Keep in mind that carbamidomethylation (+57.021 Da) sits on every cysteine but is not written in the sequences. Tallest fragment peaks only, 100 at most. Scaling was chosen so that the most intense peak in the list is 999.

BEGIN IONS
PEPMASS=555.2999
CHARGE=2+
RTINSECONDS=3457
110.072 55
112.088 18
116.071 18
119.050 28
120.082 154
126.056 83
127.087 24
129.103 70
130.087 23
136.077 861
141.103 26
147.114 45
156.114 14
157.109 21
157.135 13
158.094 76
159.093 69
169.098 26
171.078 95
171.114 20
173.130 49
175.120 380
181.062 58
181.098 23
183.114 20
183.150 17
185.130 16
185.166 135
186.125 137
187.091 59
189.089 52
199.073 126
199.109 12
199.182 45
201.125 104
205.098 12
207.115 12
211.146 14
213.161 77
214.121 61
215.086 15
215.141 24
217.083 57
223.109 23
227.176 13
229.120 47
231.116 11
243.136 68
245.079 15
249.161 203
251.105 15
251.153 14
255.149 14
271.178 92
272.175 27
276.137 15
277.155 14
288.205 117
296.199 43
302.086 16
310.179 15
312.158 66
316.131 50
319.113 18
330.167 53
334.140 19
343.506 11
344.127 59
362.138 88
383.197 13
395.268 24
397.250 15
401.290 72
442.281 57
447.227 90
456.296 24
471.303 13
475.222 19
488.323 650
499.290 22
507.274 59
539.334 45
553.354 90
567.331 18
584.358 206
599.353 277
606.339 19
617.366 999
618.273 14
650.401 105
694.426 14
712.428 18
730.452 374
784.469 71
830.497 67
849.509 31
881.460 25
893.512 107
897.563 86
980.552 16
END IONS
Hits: {"ESYIESLLR": "confident, 99%"}
Modifications: none; Elemental formula: C49H80N12O17; Precursor error: +7.9 ppm; Share of listed intensity explained: 64%; Cleavages seen: 8 of 8; Source protein: Protocadherin-20 (PCDH20, Q8N6Y1); Protein positions: 850-858; Measured neutral mass: 1108.585 Da; Order taken from the database: none
Annotated peaks: imm R-NH3 112.088, imm Y 136.077, y1-H2O+ 157.109, y1-NH3+ 158.094, int. SL-CO 173.130, y1+ 175.120, int. SL-H2O 183.114, a2+ 189.089, b2-H2O+ 199.073, int. LL-CO 199.182, int. SL 201.125, int. IE-CO 215.141, b2+ 217.083, int. SY-CO 223.109, int. LL 227.176, int. IE 243.136, int. YI-CO 249.161, int. SY 251.105, y2-NH3+ 271.178, int. YI 277.155, y2+ 288.205, int. IES-H2O 312.158, int. IES 330.167, b3-H2O+ 362.138, y3+ 401.290, b4-H2O+ 475.222, y4+ 488.323, y5-H2O+ 599.353, y5+ 617.366, y6+ 730.452, y7+ 893.512, y8+ 980.552

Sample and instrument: Origin (species): Homo sapiens. Method used for fragmentation: HCD.